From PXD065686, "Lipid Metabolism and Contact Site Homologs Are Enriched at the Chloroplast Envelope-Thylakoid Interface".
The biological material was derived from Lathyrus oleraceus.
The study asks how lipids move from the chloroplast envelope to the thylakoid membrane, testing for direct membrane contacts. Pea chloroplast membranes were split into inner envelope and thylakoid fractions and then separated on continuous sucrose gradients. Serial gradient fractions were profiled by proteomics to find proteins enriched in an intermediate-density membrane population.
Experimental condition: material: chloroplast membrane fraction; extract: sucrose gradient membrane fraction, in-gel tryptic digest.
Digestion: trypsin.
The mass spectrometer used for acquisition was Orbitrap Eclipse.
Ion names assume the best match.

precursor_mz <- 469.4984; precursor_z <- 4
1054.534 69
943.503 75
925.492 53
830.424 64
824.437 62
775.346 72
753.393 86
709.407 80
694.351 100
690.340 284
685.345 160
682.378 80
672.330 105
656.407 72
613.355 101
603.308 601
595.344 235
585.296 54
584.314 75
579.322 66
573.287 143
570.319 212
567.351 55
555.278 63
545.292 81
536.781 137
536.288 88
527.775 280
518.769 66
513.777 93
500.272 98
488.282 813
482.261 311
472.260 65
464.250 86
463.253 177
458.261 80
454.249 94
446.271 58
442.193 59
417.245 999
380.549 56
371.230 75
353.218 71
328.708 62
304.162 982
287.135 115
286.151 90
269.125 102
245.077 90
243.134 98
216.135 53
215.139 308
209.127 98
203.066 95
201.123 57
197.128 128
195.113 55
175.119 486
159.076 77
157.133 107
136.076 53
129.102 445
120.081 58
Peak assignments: 175.119 y1 +R, 304.162 y2 +E, 417.245 y3 +L, 209.127 y3^2+, 488.282 y4 +A, 603.308 y5 +D, 690.340 y6 +S, 243.134 b2 +EL, 371.230 b3 +K, 500.272 b4 +E, 613.355 b5 +I, 943.503 b8 +SKD, 472.260 b8^2+, 536.781 b9^2+ +E, 694.351 b12^2+ +ISD, 286.151 y2-H2O, 287.135 y2-NH3, 585.296 y5-H2O, 672.330 y6-H2O, 353.218 b3-H2O, 482.261 b4-H2O, 595.344 b5-H2O, 682.378 b6-H2O, 925.492 b8-H2O, 463.253 b8-H2O^2+, 1054.534 b9-H2O, 527.775 b9-H2O^2+, 584.314 b10-H2O^2+, 685.345 b12-H2O^2+, 215.139 a2, 201.123 internal-IS, 203.066 internal-SD, 216.135 internal-SK, 245.077 internal-DE, 458.261 internal-KEIS
Suggested sequence: ELKEISKDEISDALER (firm)
PTMs: none; Calculated mass: 1873.9633 Da; Precursor error: +0.6 ppm; Explained intensity: 73%; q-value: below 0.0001; From protein: AAA+ ATPase domain-containing protein (KIW84_050337, A0A9D5A987); Species: Pisum sativum